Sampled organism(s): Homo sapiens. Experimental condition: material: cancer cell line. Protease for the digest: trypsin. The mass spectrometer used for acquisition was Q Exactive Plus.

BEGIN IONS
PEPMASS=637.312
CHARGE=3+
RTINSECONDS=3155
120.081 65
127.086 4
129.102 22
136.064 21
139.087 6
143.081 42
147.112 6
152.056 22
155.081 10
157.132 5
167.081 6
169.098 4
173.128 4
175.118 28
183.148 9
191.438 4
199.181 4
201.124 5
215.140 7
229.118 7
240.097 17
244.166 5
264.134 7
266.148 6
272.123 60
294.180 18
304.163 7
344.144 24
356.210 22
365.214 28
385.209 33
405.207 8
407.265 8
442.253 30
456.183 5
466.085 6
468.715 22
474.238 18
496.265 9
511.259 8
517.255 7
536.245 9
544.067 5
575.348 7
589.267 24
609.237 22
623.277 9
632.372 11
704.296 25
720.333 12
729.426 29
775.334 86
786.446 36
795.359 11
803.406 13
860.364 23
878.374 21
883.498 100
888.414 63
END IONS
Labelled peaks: 127.09 [b_2-NH3 2+], 175.12 [y_1], 356.21 [y_7-H2O 2+], 365.21 [y_7 2+], 385.21 [y_8-NH3 2+], 442.25 [y_9 2+], 511.26 [b_5-H3PO4], 575.35 [y_5], 609.24 [b_5], 632.37 [y_6], 729.43 [y_7], 786.45 [y_8], 878.37 [b_8-H2O], 883.50 [y_9]
Peptide call: RLS(ph)GDLSSMPGPGTLSVR
Probability: 90%
Modifications: phosphorylation on S3 | Chemical formula: C76H133N24O29PS | Calculated monoisotopic mass: 1908.9129 Da | Share of listed intensity explained: 33% | Bonds covered: 7 of 17 | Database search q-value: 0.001 | Species: Homo sapiens | Neutral mass: 1908.914 Da | Residues the ladder does not order: R1-D5, L6-M9, T14-V17